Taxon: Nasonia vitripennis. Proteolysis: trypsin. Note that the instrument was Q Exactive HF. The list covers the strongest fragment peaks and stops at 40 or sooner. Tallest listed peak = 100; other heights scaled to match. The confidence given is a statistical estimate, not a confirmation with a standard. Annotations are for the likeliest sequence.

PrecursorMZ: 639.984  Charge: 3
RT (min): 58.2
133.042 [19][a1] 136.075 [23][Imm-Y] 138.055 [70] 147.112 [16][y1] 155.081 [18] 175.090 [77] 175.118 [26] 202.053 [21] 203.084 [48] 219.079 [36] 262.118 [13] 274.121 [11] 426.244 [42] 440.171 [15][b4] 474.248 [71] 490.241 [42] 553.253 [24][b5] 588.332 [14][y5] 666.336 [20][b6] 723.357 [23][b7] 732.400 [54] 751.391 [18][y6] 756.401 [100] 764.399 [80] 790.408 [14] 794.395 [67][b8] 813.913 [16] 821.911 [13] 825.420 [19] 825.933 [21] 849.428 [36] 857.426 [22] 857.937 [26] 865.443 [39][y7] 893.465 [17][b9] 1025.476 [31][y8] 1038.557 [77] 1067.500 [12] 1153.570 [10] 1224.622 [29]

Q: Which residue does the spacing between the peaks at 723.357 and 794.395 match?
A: The spacing comes out at 71.038. That corresponds to alanine (A), residue mass 71.037.

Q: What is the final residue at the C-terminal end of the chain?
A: Lysine, i.e. K.

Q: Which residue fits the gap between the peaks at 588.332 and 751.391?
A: Observed difference: 163.059. Matching residue: tyrosine (Y). Residue mass: 163.063.

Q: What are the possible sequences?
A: C[+57.0215]AAHLIGAVC[+57.0215]NYNDLVK
Confidence in the match: 99%

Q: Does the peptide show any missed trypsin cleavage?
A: No.

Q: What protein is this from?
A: Choline/carnitine acyltransferase domain-containing protein (A0A7M7H5K0), residues 258 to 274; it is shared, with other genes numbering 3.